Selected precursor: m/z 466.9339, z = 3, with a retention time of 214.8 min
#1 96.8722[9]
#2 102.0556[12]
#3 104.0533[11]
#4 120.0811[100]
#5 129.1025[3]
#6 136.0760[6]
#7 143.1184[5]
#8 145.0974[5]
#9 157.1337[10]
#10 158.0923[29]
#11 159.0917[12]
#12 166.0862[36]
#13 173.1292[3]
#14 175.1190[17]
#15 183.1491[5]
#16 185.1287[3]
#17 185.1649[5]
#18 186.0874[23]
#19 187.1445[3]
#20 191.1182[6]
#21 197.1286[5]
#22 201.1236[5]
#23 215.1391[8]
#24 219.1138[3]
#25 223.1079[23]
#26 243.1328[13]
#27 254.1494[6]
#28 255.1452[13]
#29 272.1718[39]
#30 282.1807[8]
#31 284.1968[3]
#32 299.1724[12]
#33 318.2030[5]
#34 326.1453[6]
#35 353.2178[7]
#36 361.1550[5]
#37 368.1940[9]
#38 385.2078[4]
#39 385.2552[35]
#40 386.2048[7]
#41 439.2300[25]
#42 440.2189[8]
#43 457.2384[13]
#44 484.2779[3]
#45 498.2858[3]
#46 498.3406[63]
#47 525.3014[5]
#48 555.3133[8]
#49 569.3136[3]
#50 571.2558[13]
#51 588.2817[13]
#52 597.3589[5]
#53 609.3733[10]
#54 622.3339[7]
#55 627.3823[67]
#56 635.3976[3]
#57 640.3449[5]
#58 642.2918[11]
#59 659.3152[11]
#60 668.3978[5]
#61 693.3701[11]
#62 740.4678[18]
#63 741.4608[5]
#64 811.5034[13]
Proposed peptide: (cam)-GALSAMALELLPR
Confidence in the match: fair
Precursor neutral mass: 1397.780 Da
Assignments: imm(E) 102.0556; imm(M) 104.0533; int. AL-CO 157.1337; a2 158.0923; int. LS-CO 173.1292; y1 175.1190; int. AL 185.1287; b2 186.0874; int. LS 201.1236; int. LE-CO 215.1391; int. LE 243.1328; y2-NH3 255.1452; y2 272.1718; b3 299.1724; int. SAMA 361.1550; b4-H2O 368.1940; y3 385.2552; b4 386.2048; b5-H2O 439.2300; b5 457.2384; y9-H2O^2+ 498.2858; y4 498.3406; b6 588.2817; y5-H2O 609.3733; y5 627.3823; b7 659.3152; y6 740.4678; y7 811.5034

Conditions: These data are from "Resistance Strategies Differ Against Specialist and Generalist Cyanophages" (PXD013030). Sample details: organism: Synechococcus; treatment: cyanophage infection. Protease for the digest: trypsin. The peptide ions were fragmented by HCD; the mass spectrometer was Q Exactive.